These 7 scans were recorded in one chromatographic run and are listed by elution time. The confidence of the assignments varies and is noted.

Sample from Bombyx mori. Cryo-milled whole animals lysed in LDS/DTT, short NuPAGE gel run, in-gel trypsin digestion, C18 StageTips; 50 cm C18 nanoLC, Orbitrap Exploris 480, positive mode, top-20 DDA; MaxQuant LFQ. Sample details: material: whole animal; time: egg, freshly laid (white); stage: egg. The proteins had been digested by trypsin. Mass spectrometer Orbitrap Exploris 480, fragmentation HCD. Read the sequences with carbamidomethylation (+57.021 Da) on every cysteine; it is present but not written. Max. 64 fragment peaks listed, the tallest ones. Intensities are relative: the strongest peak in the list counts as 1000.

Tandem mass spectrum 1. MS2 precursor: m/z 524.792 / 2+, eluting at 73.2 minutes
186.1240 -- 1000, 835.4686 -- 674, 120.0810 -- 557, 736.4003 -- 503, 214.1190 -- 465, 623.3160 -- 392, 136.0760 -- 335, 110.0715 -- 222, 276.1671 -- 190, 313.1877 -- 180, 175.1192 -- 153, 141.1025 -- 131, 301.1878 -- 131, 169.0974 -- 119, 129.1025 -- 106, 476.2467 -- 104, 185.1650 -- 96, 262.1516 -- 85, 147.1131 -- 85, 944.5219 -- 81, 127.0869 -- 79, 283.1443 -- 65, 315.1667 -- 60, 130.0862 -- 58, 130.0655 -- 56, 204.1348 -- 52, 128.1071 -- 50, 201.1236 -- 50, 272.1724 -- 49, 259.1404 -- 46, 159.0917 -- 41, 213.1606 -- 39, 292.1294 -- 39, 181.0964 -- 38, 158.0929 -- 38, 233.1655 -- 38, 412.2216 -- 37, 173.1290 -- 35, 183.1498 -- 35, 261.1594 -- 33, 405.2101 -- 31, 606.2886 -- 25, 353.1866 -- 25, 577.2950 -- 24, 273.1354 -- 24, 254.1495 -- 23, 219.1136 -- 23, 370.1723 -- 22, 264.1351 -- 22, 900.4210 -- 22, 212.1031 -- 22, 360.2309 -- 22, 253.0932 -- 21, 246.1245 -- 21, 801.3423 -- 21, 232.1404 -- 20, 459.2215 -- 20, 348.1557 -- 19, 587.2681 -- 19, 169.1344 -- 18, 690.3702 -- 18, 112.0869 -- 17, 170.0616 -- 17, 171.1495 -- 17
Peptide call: NVVIFAETR
Estimated confidence: 99%
Identified fragments: 175.12 [y1+], 276.17 [y2+], 405.21 [y3+], 476.25 [y4+], 623.32 [y5+], 736.40 [y6+], 835.47 [y7+], 214.12 [b2+], 313.19 [b3+], 158.09 [y1-NH3+], 259.14 [y2-NH3+], 459.22 [y4-NH3+], 606.29 [y5-NH3+], 186.12 [a2+], 185.17 [int VI-CO], 213.16 [int VI], 219.11 [int FA], 233.17 [int IF-CO], 261.16 [int IF], 348.16 [int FAE], 360.23 [int VIF], 112.09 [immonium R-NH3], 120.08 [immonium F]

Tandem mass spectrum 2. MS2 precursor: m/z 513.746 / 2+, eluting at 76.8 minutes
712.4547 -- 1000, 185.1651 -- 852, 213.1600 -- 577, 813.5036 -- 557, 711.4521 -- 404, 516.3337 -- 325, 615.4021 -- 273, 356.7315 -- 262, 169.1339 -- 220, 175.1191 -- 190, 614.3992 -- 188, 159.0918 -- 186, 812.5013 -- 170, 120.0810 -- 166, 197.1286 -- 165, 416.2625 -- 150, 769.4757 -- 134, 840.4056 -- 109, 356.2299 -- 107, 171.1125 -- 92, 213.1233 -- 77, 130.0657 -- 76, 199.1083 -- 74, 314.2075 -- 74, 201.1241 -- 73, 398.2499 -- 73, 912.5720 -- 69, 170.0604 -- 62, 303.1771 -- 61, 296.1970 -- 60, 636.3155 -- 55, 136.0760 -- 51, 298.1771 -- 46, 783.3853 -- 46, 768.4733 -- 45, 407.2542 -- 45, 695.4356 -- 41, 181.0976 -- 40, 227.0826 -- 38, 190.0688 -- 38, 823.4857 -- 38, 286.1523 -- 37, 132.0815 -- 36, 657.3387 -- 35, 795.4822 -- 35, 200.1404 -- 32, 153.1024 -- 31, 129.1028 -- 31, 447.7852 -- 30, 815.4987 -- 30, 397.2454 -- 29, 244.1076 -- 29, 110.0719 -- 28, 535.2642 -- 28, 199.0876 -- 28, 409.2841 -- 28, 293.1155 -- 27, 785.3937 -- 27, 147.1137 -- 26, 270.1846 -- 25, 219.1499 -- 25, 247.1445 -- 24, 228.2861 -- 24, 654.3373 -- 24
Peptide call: WGFTMTQR
Estimated confidence: 90%
Identified fragments: 175.12 [y1+], 303.18 [y2+], 535.26 [y4+], 636.32 [y5+], 783.39 [y6+], 840.41 [y7+], 244.11 [b2+], 286.15 [y2-NH3+], 120.08 [immonium F], 159.09 [immonium W]
Likely co-fragmented peptide: LVTPVVLQR [z=2] - 213.16 [b2+], 314.21 [b3+], 416.26 [y3+], 614.40 [y5+], 711.45 [y6+], 812.50 [y7+]

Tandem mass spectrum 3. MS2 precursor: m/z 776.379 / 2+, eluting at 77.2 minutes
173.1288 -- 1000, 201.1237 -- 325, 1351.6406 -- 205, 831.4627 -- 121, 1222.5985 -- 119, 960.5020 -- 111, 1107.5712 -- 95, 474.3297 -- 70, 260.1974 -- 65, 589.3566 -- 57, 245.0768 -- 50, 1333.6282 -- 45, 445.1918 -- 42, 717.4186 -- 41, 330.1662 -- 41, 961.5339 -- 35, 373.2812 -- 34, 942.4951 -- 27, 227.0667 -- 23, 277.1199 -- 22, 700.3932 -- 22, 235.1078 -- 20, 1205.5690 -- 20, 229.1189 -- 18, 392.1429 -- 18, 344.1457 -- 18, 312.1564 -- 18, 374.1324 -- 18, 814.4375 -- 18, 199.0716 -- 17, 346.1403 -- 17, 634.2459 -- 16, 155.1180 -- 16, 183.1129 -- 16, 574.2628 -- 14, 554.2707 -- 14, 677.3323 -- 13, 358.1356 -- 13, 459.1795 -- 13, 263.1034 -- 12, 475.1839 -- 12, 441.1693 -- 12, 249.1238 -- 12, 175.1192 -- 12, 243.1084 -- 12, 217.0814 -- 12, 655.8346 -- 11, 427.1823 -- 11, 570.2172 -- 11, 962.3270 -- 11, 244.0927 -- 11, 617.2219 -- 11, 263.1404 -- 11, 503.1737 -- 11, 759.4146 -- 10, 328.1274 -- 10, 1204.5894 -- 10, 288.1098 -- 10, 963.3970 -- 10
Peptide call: TVEDFENQDTLLK
Estimated confidence: 99%
Identified fragments: 260.20 [y2+], 373.28 [y3+], 474.33 [y4+], 589.36 [y5+], 717.42 [y6+], 831.46 [y7+], 960.50 [y8+], 1107.57 [y9+], 1222.60 [y10+], 1351.64 [y11+], 201.12 [b2+], 330.17 [b3+], 445.19 [b4+], 700.39 [y6-NH3+], 814.44 [y7-NH3+], 942.50 [y8-H2O+], 1204.59 [y10-H2O+], 1205.57 [y10-NH3+], 1333.63 [y11-H2O+], 183.11 [b2-H2O+], 312.16 [b3-H2O+], 427.18 [b4-H2O+], 173.13 [a2+], 199.07 [int DT-H2O], 217.08 [int DT], 227.07 [int ED-H2O], 229.12 [int VE], 235.11 [int DF-CO], 243.11 [int NQ], 244.09 [int EN], 245.08 [int ED], 249.12 [int FE-CO], 263.10 [int DF], 277.12 [int FE], 344.15 [int VED], 358.14 [int NQD], 374.13 [int EDF-H2O], 392.14 [int EDF]

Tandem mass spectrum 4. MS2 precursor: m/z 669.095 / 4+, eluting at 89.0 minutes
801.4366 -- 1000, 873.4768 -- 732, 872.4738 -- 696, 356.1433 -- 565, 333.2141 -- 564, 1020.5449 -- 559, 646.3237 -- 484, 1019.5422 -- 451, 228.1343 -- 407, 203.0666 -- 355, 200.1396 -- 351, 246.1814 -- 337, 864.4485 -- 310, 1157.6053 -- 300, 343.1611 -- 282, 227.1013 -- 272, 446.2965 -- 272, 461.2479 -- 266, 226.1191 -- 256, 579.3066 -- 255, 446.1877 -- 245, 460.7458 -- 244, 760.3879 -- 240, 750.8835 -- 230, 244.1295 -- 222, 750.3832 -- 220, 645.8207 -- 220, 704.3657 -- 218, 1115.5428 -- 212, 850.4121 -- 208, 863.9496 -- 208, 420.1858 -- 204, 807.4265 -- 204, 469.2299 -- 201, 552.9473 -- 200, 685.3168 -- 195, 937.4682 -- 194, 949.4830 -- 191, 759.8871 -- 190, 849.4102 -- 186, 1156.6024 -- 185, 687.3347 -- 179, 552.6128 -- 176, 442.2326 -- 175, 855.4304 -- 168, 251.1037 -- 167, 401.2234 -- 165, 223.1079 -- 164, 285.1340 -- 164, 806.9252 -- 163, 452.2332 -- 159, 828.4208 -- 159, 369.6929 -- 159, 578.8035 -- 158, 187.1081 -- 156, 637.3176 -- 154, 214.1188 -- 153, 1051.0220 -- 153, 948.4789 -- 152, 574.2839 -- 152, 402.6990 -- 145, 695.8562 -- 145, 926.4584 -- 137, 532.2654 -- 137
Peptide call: SDKDKFQVNLDVQHFAPEEISVK
Estimated confidence: 99%
Identified fragments: 246.18 [y2+], 333.21 [y3+], 446.30 [y4+], 801.44 [y7+], 401.22 [y7++], 872.47 [y8+], 1019.54 [y9+], 1156.60 [y10+], 578.80 [y10++], 203.07 [b2+], 446.19 [b4+], 574.28 [b5+], 849.41 [b7+], 948.48 [b8+], 645.82 [b11++], 1157.61 [b10-H2O+], 579.31 [b10-H2O++], 750.38 [b13-H2O++], 343.16 [int NLD], 356.14 [int PEE], 442.23 [int VNLD], 469.23 [int PEEI], 750.88 [b13-H2O++ iso1], 873.48 [y8+ iso1], 1020.54 [y9+ iso1]

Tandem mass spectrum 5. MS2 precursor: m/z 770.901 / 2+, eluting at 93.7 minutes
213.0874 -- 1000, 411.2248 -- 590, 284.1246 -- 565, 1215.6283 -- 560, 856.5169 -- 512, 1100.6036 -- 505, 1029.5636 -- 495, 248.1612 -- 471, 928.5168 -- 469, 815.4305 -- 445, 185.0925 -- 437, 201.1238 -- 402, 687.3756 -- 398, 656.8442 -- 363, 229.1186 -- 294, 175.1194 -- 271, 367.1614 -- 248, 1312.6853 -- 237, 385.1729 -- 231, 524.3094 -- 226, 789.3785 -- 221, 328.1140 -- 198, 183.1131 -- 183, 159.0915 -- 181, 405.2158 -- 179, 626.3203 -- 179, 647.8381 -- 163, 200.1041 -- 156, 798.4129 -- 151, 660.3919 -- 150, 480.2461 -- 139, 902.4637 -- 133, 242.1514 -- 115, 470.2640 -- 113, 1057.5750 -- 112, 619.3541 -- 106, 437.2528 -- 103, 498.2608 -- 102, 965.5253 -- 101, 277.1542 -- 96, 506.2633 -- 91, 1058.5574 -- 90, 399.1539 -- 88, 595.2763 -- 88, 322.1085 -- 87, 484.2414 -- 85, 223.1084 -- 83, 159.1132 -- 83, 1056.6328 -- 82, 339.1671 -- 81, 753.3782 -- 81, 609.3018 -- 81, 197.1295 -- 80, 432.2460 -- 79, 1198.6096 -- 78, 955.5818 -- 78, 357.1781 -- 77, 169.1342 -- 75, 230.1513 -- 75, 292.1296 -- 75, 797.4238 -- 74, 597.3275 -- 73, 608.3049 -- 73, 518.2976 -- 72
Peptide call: IDPDATLQYIYTK
Estimated confidence: 99%
Identified fragments: 248.16 [y2+], 411.22 [y3+], 524.31 [y4+], 687.38 [y5+], 815.43 [y6+], 928.52 [y7+], 1029.56 [y8+], 1100.60 [y9+], 1215.63 [y10+], 1312.69 [y11+], 656.84 [y11++], 229.12 [b2+], 230.15 [y2-H2O+], 797.42 [y6-H2O+], 798.41 [y6-NH3+], 1198.61 [y10-NH3+], 647.84 [y11-H2O++], 595.28 [b6-H2O+], 201.12 [a2+], 185.09 [int DP-CO], 213.09 [int DP], 242.15 [int LQ], 277.15 [int YI], 284.12 [int PDA], 292.13 [int QY], 328.11 [int DPD], 385.17 [int PDAT], 399.15 [int DPDA], 405.22 [int LQY], 498.26 [int PDATL], 506.26 [int TLQY], 518.30 [int LQYI], 626.32 [int PDATLQ]

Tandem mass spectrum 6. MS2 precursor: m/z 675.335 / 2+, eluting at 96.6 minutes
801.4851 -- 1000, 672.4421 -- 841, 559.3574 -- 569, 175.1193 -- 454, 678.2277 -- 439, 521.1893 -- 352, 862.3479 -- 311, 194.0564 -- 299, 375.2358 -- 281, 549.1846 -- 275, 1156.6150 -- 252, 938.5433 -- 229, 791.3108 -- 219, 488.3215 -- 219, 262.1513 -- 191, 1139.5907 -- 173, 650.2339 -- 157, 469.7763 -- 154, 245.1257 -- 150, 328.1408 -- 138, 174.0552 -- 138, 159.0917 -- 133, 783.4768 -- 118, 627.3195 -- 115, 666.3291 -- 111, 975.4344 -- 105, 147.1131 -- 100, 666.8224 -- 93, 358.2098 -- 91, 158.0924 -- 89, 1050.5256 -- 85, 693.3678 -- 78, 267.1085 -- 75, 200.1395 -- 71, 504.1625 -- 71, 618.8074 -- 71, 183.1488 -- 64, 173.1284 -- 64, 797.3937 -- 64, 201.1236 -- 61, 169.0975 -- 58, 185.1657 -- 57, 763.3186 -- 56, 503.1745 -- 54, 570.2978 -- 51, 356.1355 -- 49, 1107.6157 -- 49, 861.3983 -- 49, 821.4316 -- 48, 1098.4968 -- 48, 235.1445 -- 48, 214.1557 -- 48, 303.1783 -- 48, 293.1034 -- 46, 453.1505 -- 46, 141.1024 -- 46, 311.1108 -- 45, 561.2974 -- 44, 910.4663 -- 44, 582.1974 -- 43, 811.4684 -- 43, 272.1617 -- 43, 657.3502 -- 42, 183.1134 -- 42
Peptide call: [+42.0106]-TGVDEILNYQR
Estimated confidence: 60%
Identified fragments: 175.12 [y1+], 303.18 [y2+], 693.37 [y5+], 1050.53 [y8+], 158.09 [y1-NH3+], 272.16 [a3+], 666.33 [prec-H2O++], 666.82 [prec-NH3++]

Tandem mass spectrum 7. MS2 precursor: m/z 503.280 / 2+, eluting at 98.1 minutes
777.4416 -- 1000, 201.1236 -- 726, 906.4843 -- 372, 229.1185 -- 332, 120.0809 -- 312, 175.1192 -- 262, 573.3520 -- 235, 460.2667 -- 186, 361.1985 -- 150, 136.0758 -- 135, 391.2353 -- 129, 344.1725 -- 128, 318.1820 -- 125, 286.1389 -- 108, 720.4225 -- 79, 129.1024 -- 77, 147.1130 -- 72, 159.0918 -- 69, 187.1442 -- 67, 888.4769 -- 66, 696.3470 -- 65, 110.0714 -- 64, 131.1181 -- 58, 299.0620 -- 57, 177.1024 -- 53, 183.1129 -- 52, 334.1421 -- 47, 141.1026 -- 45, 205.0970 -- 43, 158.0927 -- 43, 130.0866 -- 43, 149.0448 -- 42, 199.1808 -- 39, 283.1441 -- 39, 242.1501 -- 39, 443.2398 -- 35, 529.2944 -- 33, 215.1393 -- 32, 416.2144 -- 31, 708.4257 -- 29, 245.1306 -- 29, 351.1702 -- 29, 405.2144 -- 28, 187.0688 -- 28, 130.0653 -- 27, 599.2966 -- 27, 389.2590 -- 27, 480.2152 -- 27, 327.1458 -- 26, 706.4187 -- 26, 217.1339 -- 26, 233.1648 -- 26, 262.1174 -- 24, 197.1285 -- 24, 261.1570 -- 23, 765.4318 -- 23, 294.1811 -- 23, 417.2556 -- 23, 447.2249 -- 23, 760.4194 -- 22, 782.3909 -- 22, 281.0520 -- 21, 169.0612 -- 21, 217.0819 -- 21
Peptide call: VEGFLVWR
Estimated confidence: 99%
Identified fragments: 175.12 [y1+], 361.20 [y2+], 460.27 [y3+], 573.35 [y4+], 720.42 [y5+], 777.44 [y6+], 906.48 [y7+], 229.12 [b2+], 286.14 [b3+], 158.09 [y1-NH3+], 344.17 [y2-NH3+], 443.24 [y3-NH3+], 760.42 [y6-NH3+], 888.48 [y7-H2O+], 201.12 [a2+], 177.10 [int GF-CO], 205.10 [int GF], 318.18 [int GFL], 334.14 [int EGF], 447.22 [int EGFL], 120.08 [immonium F], 159.09 [immonium W]